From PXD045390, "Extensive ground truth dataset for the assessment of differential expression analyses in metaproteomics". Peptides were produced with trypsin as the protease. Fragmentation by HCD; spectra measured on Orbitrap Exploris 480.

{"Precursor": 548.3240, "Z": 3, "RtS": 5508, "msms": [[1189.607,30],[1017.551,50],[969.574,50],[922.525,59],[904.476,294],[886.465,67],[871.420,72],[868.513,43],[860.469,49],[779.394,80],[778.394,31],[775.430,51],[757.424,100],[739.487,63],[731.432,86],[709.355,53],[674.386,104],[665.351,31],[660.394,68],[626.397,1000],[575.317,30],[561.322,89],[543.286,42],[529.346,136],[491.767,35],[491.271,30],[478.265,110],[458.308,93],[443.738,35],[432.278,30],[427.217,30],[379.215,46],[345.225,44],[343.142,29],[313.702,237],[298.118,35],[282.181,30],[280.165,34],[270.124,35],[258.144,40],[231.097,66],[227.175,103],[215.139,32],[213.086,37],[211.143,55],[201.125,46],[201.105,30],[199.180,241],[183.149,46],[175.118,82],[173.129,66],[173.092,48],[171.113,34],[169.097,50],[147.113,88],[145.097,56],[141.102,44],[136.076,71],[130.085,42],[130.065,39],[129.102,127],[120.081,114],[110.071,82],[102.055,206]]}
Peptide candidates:
* KYSVPVTELPALAVR (0.99)
Mods: none
Theoretical neutral mass: 1641.9454 Da
Error: +2.9 ppm
Share of listed intensity explained: 63%
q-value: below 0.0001
Residues whose order the peaks leave open: K1-V4, A13-V14
Explained peaks:
imm. E	102.055
imm. Y	136.076
PA-CO internal	141.102
PA internal	169.097
AV internal	171.113
VT-CO internal	173.129
y1	175.118
LP-CO internal	183.149
VT internal	201.125
LP internal	211.143
TE-H2O internal	213.086
TE internal	231.097
LPA internal	282.181
y6++	313.702
y3	345.225
b7-H2O++	379.215
PVTE internal	427.217
b8-H2O++	443.738
y4	458.308
b4	478.265
y5	529.346
b5	575.317
y6	626.397
b6	674.386
y7	739.487
b7-H2O	757.424
b7	775.430
b8-H2O	886.465
b8	904.476
y9	969.574
b9	1017.551
Likely also present: ILPMNSGAEAVETAIK, charge 3, m/z 548.63; its peaks: y1 147.113, b2 227.175, y4 432.278, y5 561.322, y6 660.394, y7 731.432, y8 860.469, y12 1189.607